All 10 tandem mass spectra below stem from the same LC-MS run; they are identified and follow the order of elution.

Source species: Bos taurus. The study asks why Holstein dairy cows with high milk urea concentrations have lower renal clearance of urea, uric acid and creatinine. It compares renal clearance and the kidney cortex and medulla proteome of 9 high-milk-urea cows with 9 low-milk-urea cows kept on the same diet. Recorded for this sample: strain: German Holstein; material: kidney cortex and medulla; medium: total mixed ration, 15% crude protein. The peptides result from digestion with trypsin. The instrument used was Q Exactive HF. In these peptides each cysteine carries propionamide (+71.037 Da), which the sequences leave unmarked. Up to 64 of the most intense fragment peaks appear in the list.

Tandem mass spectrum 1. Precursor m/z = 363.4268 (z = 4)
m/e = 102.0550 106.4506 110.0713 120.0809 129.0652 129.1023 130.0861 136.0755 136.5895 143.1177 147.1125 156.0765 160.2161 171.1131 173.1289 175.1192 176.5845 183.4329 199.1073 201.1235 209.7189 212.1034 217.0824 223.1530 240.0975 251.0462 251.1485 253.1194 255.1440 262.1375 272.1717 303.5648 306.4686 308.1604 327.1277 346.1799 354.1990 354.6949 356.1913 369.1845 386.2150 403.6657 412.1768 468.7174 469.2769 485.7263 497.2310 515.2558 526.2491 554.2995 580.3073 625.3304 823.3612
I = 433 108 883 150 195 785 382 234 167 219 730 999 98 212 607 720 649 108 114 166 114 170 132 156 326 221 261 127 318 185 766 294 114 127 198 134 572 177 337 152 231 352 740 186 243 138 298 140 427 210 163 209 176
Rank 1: KGCHPNDIENPR
Confidence in the match: high, 99%
Modified residues: only the fixed ones | Theoretical neutral mass: 1449.6783 Da | Order not shown by the fragments: K1-H4, P5-D7
Ion assignments: 102.0550 [immonium E]; 110.0713 [immonium H]; 136.5895 [y2^2]; 175.1192 [y1]; 255.1440 [y2-NH3]; 272.1717 [y2]; 327.1277 [int(PND)]; 369.1845 [y3-NH3]; 386.2150 [y3]; 403.6657 [b7-NH3^2]; 412.1768 [b7^2]; 468.7174 [b8^2]; 497.2310 [b4]; 515.2558 [y4]; 823.3612 [b7]

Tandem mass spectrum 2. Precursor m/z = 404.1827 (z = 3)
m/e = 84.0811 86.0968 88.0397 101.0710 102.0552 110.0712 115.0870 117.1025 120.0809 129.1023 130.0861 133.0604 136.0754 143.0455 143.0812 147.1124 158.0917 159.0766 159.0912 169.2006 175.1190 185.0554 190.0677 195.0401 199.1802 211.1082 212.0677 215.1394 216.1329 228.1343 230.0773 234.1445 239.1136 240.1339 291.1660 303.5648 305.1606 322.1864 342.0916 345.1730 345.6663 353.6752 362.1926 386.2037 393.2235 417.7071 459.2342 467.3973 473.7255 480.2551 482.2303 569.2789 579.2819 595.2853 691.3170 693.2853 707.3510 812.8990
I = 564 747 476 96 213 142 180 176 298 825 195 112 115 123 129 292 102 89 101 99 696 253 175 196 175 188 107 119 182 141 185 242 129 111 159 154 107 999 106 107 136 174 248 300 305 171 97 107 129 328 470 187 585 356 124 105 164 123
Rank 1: DNEEKDSAFR
Confidence in the match: high, 99%
Modified residues: none | Theoretical neutral mass: 1209.5262 Da | Order not shown by the fragments: D1-N2
Ion assignments: 84.0811 [immonium K-NH3]; 88.0397 [a1]; 102.0552 [immonium E]; 120.0809 [immonium F]; 158.0917 [y1-NH3]; 175.1190 [y1]; 212.0677 [b2-H2O]; 230.0773 [b2]; 305.1606 [y2-NH3]; 322.1864 [y2]; 342.0916 [b3-NH3]; 353.6752 [y6-NH3^2]; 362.1926 [y6^2]; 393.2235 [y3]; 417.7071 [y7-H2O^2]; 480.2551 [y4]; 482.2303 [y8-H2O^2]; 595.2853 [y5]

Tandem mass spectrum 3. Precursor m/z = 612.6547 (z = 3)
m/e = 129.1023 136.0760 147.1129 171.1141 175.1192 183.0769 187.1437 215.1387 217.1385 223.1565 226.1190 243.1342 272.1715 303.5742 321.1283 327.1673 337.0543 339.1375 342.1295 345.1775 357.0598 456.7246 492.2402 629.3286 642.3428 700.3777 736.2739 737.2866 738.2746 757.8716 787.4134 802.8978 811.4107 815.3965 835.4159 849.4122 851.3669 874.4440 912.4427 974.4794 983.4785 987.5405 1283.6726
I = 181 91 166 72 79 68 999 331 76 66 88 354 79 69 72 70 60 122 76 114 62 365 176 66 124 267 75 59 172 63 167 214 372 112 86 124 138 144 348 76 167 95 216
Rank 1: TINSHPQALSSPEDLVK
Confidence in the match: fairly high, 90%
Modified residues: none | Theoretical neutral mass: 1834.9425 Da | Order not shown by the fragments: T1-I2, N3-H5, P6-A8, P12-V16
Ion assignments: 129.1023 [y1-H2O]; 147.1129 [y1]; 187.1437 [a2]; 215.1387 [b2]; 226.1190 [int(PQ)]; 321.1283 [int(NSH-H2O)]; 339.1375 [int(NSH)]; 342.1295 [int(PED)]; 642.3428 [y12^2]; 700.3777 [y6]; 787.4134 [y7]; 802.8978 [y15-NH3^2]; 811.4107 [y15^2]; 849.4122 [b8]; 874.4440 [y8]; 987.5405 [y9]; 1283.6726 [y12]

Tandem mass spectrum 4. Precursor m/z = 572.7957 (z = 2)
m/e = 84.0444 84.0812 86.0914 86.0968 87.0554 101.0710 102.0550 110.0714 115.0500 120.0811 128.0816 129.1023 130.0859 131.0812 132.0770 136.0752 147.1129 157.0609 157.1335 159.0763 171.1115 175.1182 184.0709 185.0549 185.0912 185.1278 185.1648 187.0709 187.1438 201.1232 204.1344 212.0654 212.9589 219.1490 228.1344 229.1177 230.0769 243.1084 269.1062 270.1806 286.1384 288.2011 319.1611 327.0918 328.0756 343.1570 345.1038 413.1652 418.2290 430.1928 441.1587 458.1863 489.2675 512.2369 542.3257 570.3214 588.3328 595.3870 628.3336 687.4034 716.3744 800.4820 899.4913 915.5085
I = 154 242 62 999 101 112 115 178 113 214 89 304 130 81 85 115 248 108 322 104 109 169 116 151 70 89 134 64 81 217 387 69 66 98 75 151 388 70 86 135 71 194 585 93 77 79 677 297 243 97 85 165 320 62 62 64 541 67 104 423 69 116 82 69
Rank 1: NDDLDKPSIK
Confidence in the match: fairly high, 90%
Modified residues: none | Theoretical neutral mass: 1143.5772 Da | Order not shown by the fragments: N1-D2, D5-I9
Ion assignments: 84.0812 [immonium K-NH3]; 86.0968 [immonium L/I]; 87.0554 [a1]; 129.1023 [y1-H2O]; 130.0859 [y1-NH3]; 147.1129 [y1]; 212.0654 [b2-H2O]; 230.0769 [b2]; 327.0918 [b3-H2O]; 328.0756 [b3-NH3]; 345.1038 [b3]; 430.1928 [a4]; 441.1587 [b4-NH3]; 458.1863 [b4]; 687.4034 [y6]; 800.4820 [y7]; 915.5085 [y8]

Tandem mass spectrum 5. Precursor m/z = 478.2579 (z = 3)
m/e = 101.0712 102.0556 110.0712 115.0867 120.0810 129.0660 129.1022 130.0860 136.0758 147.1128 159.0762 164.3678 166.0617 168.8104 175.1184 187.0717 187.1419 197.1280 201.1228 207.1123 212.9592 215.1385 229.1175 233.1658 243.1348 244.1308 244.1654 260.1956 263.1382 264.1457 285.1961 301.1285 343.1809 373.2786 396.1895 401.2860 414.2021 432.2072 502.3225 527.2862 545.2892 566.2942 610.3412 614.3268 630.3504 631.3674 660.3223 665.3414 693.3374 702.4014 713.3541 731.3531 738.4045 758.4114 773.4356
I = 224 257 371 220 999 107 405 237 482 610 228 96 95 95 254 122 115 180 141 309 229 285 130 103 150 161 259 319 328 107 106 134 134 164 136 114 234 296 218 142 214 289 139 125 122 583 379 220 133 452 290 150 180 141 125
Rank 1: KDSTLDAAEEIIK
Confidence in the match: high, 99%
Modified residues: none | Theoretical neutral mass: 1431.7457 Da | Order not shown by the fragments: K1-D2, S3-T4
Ion assignments: 102.0556 [immonium E]; 129.1022 [y1-H2O]; 130.0860 [y1-NH3]; 147.1128 [y1]; 187.1419 [y3^2]; 244.1308 [b2]; 260.1956 [y2]; 264.1457 [b5-H2O^2]; 373.2786 [y3]; 414.2021 [b4-H2O]; 432.2072 [b4]; 502.3225 [y4]; 527.2862 [b5-H2O]; 545.2892 [b5]; 631.3674 [y5]; 660.3223 [b6]; 702.4014 [y6]; 713.3541 [b7-H2O]; 731.3531 [b7]; 773.4356 [y7]

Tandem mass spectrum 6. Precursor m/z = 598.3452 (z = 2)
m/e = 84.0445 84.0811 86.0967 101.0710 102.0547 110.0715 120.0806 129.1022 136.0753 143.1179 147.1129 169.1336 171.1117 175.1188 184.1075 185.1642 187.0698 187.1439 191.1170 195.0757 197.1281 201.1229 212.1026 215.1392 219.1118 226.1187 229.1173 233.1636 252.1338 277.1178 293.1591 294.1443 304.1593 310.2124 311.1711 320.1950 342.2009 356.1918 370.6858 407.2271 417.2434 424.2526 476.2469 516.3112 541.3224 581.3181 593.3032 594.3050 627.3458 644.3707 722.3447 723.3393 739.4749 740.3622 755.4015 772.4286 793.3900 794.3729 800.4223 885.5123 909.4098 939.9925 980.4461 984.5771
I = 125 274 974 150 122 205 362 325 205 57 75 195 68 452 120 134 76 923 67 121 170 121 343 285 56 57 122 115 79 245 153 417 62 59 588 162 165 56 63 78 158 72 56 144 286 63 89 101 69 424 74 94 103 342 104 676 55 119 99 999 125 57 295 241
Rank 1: NPVLQQVLER
Confidence in the match: high, 99%
Modified residues: none | Theoretical neutral mass: 1194.6721 Da | Order not shown by the fragments: none
Ion assignments: 84.0445 [immonium E-H2O]; 86.0967 [immonium L/I]; 101.0710 [immonium Q]; 102.0547 [immonium E]; 169.1336 [int(PV-CO)]; 175.1188 [y1]; 184.1075 [a2]; 195.0757 [b2-NH3]; 197.1281 [int(PV)]; 212.1026 [b2]; 293.1591 [b3-H2O]; 294.1443 [b3-NH3]; 304.1593 [y2]; 310.2124 [int(PVL)]; 311.1711 [b3]; 342.2009 [int(VLE)]; 356.1918 [int(QQV)]; 407.2271 [b4-NH3]; 417.2434 [y3]; 424.2526 [b4]; 516.3112 [y4]; 541.3224 [y9^2]; 627.3458 [y5-NH3]; 644.3707 [y5]; 755.4015 [y6-NH3]; 772.4286 [y6]; 885.5123 [y7]; 984.5771 [y8]

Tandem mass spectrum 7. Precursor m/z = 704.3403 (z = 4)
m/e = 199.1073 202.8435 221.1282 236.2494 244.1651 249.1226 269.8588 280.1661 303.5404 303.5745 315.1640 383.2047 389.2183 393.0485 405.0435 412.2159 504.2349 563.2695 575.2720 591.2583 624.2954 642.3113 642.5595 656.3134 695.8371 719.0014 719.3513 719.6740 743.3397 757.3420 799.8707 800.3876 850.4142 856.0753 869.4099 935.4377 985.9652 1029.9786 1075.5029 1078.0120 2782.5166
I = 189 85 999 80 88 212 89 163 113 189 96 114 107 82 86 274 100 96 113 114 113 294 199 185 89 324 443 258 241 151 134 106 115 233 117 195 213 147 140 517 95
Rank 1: TFPTVNPSTGDVICHVAEGDKADVDR
Confidence in the match: fairly high, 90%
Modified residues: only the fixed ones | Theoretical neutral mass: 2813.3290 Da | Order not shown by the fragments: T1-F2, P3-N6, P7-S8, G10-V12, H15-V16, A17-K21, V24-R26
Ion assignments: 199.1073 [int(PT)]; 221.1282 [a2]; 249.1226 [b2]; 315.1640 [int(TVN)]; 389.2183 [y3]; 412.2159 [int(PTVN)]; 504.2349 [y4]; 575.2720 [y5]; 642.3113 [y24^4]; 642.5595 [y24^4 M+1]; 656.3134 [y12^2]; 719.0014 [y20^3]; 743.3397 [y13^2]; 799.8707 [y14^2]; 800.3876 [y7-H2O]; 856.0753 [y24^3]; 935.4377 [y17^2]; 985.9652 [y18^2]; 1075.5029 [y10]; 1078.0120 [y20^2]

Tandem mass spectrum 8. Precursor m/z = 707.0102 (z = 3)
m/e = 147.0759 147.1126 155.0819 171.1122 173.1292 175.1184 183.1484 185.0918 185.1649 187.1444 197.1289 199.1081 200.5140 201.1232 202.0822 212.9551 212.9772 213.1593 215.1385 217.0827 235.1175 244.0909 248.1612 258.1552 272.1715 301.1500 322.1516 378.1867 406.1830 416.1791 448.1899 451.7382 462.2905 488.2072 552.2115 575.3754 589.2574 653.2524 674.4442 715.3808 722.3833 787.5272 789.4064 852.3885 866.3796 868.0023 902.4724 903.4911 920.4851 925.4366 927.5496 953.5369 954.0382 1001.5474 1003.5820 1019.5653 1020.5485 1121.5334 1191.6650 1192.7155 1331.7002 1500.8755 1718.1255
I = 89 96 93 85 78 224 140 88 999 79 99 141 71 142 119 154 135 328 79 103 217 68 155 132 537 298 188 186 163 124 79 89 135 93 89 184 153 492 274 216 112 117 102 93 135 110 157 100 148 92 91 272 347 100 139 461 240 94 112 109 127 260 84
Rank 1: KGFFIEPTVFSNVTDDM[Oxidation]R
Confidence in the match: fairly high, 90%
Modified residues: oxidation on M17 | Theoretical neutral mass: 2118.0092 Da | Order not shown by the fragments: K1-E6, P7-T8, F10-S11, N12-V13
Ion assignments: 175.1184 [y1]; 258.1552 [y2-CH4SO]; 301.1500 [int(SNV)]; 322.1516 [y2]; 451.7382 [b8-H2O^2]; 488.2072 [y4-CH4SO]; 552.2115 [y4]; 589.2574 [y5-CH4SO]; 653.2524 [y5]; 722.3833 [b6]; 866.3796 [y7]; 902.4724 [b8-H2O]; 920.4851 [b8]; 1001.5474 [b9-H2O]; 1019.5653 [b9]

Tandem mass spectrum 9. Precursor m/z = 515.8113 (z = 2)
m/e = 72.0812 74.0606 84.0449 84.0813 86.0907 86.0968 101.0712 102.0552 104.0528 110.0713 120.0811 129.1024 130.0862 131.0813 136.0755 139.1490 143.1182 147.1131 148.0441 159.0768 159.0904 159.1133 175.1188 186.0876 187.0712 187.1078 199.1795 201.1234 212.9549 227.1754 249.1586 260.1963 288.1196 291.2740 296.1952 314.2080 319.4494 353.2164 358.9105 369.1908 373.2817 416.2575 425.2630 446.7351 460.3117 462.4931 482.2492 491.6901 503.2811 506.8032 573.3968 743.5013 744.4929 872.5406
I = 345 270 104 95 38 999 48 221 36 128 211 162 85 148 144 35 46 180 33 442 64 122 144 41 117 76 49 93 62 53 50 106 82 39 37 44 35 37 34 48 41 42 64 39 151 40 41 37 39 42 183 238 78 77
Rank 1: TGEGILSLLK
Confidence in the match: high, 99%
Modified residues: none | Theoretical neutral mass: 1029.6070 Da | Order not shown by the fragments: T1-G2, G4-I5
Ion assignments: 74.0606 [a1]; 84.0449 [immonium E-H2O]; 84.0813 [immonium K-NH3]; 86.0968 [immonium L/I]; 102.0552 [immonium E]; 129.1024 [y1-H2O]; 130.0862 [y1-NH3]; 131.0813 [a2]; 147.1131 [y1]; 159.0768 [b2]; 187.0712 [int(GE)]; 199.1795 [int(IL-CO)]; 201.1234 [int(LS)]; 227.1754 [int(IL)]; 260.1963 [y2]; 288.1196 [b3]; 296.1952 [int(ILS-H2O)]; 314.2080 [int(ILS)]; 373.2817 [y3]; 460.3117 [y4]; 506.8032 [precursor-H2O^2]; 573.3968 [y5]; 743.5013 [y7]; 872.5406 [y8]

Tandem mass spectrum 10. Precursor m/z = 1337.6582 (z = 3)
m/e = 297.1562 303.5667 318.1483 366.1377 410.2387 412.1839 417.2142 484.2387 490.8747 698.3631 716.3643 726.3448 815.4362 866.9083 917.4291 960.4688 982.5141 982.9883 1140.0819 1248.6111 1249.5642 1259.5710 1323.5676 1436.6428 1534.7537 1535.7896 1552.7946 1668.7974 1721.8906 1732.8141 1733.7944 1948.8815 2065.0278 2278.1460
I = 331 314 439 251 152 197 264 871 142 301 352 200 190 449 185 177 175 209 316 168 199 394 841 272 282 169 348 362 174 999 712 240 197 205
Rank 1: VM[Oxidation]AVDALVTSHPLTTPADEVNTPAQISEM[Oxidation]FDTISYSK
Confidence in the match: fairly high, 90%
Modified residues: oxidation on M2 and oxidation on M29 | Theoretical neutral mass: 4009.9177 Da | Order not shown by the fragments: V1-A3, D5-L7, T9-T15, P16-E19, V20-N21, P23-Q25, S27-M29, F30-D31, T32-I33, S34-K37
Ion assignments: 297.1562 [int(PAQ)]; 318.1483 [b3]; 410.2387 [int(PAQI)]; 417.2142 [b4]; 484.2387 [y4]; 698.3631 [y6]; 716.3643 [b7]; 815.4362 [b8]; 866.9083 [y15^2]; 917.4291 [y16^2]; 960.4688 [y8]; 982.9883 [b19^2]; 1140.0819 [b22^2]; 1259.5710 [y11-CH4SO]; 1323.5676 [y11]; 1436.6428 [y12]; 1552.7946 [b15]; 1732.8141 [y15]